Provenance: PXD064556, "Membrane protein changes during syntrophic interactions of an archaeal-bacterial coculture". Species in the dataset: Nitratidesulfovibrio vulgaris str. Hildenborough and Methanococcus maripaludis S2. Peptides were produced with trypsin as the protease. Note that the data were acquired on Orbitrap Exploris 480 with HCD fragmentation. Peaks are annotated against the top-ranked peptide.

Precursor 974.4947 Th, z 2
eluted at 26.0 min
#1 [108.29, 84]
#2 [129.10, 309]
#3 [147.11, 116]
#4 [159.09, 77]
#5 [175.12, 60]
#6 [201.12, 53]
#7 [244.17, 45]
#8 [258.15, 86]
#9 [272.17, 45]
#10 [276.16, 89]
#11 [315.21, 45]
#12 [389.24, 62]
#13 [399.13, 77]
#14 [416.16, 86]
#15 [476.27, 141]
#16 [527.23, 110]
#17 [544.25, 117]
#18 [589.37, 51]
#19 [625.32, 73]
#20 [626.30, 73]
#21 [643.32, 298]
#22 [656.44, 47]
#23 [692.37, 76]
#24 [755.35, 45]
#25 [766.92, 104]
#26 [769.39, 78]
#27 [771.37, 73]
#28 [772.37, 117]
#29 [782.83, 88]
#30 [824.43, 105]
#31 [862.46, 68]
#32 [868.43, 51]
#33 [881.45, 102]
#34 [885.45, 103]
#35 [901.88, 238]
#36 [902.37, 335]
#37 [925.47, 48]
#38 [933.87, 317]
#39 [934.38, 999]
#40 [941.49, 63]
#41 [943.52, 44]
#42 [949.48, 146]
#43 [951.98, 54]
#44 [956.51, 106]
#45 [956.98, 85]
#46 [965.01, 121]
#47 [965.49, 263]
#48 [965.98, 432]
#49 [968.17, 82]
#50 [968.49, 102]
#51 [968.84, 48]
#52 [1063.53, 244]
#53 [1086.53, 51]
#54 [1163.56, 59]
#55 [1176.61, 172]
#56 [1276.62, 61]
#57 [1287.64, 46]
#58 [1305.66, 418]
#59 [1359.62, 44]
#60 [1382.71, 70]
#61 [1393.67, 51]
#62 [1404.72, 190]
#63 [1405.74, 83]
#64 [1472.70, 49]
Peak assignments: y1 at 147.11 | y2 at 276.16 | y3 at 389.24 | y4 at 476.27 | y8 at 862.46 | y9 at 949.48 | y10 at 1063.53 | y11 at 1176.61 | y12 at 1305.66 | y13 at 1404.72 | y14^2+ at 766.92 | y15^2+ at 824.43 | y16^2+ at 881.45 | b3 at 416.16 | b4 at 544.25 | b5 at 643.32 | b6 at 772.37 | b7 at 885.45 | b9 at 1086.53 | b12 at 1359.62 | b13 at 1472.70 | y1-18 at 129.10 | y2-18 at 258.15 | y12-18 at 1287.64 | b3-17 at 399.13 | b4-17 at 527.23 | b5-18 at 625.32 | b5-17 at 626.30 | b7-17 at 868.43 | b14-18^2+ at 771.37 | precursor-18^2+ at 965.49 | precursor-17^2+ at 965.98 | internal-LS at 201.12 | immonium W at 159.09
Proposed sequence: WNDKVELNSGSELSIEK
Confidence: almost certain
Chemical formula: C84H134N22O31; Monoisotopic mass: 1946.9585 Da; Share of listed intensity explained: 56%; Bond coverage: 14 of 16; Source protein: Replication protein A (rpa, Q6LYF9); Species: Methanococcus maripaludis; Observed mass: 1946.975 Da; Residues whose order the peaks leave open: G10-E12